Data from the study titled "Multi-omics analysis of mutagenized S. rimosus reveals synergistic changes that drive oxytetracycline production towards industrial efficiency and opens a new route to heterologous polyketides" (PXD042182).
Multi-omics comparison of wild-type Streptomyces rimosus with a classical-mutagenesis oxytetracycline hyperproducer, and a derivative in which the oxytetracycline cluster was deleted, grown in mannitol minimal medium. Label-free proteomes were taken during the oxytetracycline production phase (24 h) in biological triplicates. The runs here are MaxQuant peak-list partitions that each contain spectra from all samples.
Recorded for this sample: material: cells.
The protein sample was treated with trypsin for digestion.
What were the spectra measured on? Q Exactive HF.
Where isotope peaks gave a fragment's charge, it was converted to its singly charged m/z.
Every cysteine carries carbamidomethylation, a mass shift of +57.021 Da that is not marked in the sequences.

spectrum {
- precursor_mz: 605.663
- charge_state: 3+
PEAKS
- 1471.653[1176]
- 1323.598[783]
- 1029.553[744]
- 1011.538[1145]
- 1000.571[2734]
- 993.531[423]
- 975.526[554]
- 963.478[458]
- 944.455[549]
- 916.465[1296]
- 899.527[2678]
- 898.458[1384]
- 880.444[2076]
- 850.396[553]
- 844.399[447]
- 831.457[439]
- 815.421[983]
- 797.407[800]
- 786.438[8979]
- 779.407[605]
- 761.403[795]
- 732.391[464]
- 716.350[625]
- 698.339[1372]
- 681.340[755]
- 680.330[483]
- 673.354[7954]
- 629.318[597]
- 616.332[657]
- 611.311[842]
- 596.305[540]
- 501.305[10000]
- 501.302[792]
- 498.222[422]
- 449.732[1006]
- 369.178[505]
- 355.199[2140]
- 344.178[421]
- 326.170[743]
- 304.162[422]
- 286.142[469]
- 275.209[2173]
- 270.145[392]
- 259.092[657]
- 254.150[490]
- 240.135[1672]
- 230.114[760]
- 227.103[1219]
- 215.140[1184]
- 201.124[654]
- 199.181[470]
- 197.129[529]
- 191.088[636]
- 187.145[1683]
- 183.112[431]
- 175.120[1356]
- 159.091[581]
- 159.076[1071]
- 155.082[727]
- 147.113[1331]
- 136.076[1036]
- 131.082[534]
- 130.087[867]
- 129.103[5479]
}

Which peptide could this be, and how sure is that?
EKEELSVTLLGDPEKK
Confidence in the match: 99%

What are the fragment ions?
ion	m/z
y7	786.438
y6	673.354
y1-H2O	129.103
y9	1000.571
y8	899.527
y2	275.209
int. PEK	355.199
int. TL-CO	187.145
b2-H2O	240.135
b8-H2O	898.458
b6-H2O	698.339
y1	147.113
b8	916.465
int. PE	227.103
int. TL	215.140
b9-H2O	1011.538
b8-H2O++	449.732
b7	815.421
y1-NH3	130.087
b5-H2O	611.311
b7-H2O	797.407
y4	501.302
b9	1029.553
int. EE	259.092
y5	616.332
int. LS	201.124
b6	716.350
b5	629.318
int. TL-H2O	197.129
b3-H2O	369.178
int. LGD	286.142
int. LS-H2O	183.112
b4-H2O	498.222

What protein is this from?
thioredoxin-dependent peroxiredoxin (bcp2, A0ABY3Z5G8), residues 84 to 99.